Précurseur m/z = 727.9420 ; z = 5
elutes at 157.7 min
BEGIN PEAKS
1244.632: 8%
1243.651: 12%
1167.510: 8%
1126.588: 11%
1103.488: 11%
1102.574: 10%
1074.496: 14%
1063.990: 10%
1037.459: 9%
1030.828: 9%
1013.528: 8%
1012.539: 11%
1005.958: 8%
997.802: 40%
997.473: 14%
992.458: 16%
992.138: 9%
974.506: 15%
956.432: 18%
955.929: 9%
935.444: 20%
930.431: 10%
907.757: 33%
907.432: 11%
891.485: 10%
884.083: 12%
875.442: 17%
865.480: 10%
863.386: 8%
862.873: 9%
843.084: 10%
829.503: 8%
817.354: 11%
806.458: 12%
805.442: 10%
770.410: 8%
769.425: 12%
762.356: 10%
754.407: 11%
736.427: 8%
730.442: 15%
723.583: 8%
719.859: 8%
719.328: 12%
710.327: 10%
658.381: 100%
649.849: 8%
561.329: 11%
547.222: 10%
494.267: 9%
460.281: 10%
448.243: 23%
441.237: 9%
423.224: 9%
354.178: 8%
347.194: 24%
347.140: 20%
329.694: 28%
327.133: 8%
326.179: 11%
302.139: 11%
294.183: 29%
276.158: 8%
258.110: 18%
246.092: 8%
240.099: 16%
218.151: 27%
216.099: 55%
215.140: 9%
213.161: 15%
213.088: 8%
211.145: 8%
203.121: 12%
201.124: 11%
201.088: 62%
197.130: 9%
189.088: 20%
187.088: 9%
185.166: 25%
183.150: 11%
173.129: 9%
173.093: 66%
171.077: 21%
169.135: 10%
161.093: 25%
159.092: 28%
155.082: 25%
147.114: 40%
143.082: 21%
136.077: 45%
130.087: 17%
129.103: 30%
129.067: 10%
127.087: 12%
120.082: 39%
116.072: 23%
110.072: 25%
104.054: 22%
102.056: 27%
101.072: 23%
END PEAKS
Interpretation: AETNMVWYDWMRPSHAQLHSDYMQPLTEAK
How sure: good, 90%
Modified residues: none
Elemental formula: C161H235N43O48S3
Theoretical neutral mass: 3634.6432 Da
Precursor mass error: +8.4 ppm
Intensity explained: 43%
Bond coverage: 11 of 29
From protein: Xaa-Pro aminopeptidase 3 (XPNPEP3, Q9NQH7)
Position in protein: 197-226
Organism: Homo sapiens
Neutral mass: 3634.674 Da
Order taken from the database: A1-E2, N4-M5, Y8-Q24
Annotation: 101.072 (immonium Q), 102.056 (immonium E), 104.054 (immonium M), 110.072 (immonium H), 129.103 (y1-18), 130.087 (y1-17), 136.077 (immonium Y), 147.114 (y1), 159.092 (immonium W), 173.093 (a2), 201.088 (b2), 201.124 (y2-17), 218.151 (y2), 302.139 (b3), 329.694 (y6^2+), 347.140 (int TNM), 347.194 (y3), 441.237 (int PLTE), 448.243 (y4), 547.222 (b5), 561.329 (y5), 658.381 (y6), 935.444 (y23^3+), 997.473 (y24^3+), 997.802 (y24^3+ iso1)

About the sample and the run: Sample from Homo sapiens. Experimental condition: method: Q Exactive, LC-MS/MS. The proteins were cleaved with trypsin. Ions fragmented via HCD.